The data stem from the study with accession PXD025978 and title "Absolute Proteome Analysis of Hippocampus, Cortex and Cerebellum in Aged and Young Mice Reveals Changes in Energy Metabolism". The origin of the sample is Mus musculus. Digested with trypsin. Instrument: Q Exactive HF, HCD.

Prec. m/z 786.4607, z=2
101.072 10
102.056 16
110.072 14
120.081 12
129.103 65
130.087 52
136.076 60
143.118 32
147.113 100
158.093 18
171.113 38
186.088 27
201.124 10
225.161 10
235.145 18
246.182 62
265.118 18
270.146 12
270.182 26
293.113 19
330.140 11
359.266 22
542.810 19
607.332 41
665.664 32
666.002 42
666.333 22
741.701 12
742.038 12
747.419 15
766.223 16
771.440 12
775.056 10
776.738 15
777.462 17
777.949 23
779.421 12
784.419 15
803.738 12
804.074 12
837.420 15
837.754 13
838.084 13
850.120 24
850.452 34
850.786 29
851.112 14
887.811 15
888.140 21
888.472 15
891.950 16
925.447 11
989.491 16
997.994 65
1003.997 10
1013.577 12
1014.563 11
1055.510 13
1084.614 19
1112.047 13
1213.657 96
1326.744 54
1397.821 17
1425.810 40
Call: NAGSLLTRSLAEIVK
Estimated confidence: very high
Theoretical neutral mass: 1570.9043 Da; Mass error: +1.6 ppm; Protein match: V-type proton ATPase subunit C 1 (Atp6v1c1, Q9Z1G3); Residues: 157-171
Interpreted peaks: 147.113: y1 +K | 246.182: y2 +V | 359.266: y3 +I | 186.088: b2 +NA | 330.140: b4 +GS | 1013.577: b10 | 1084.614: b11 +A | 542.810: b11^2 | 1213.657: b12 +E | 607.332: b12^2 | 1326.744: b13 +I | 1425.810: b14 +V | 129.103: y1-H2O | 130.087: y1-NH3 | 158.093: a2 | 1397.821: a14 | 777.462: parent-H2O^2 | 777.949: parent-NH3^2 | 102.056: imm E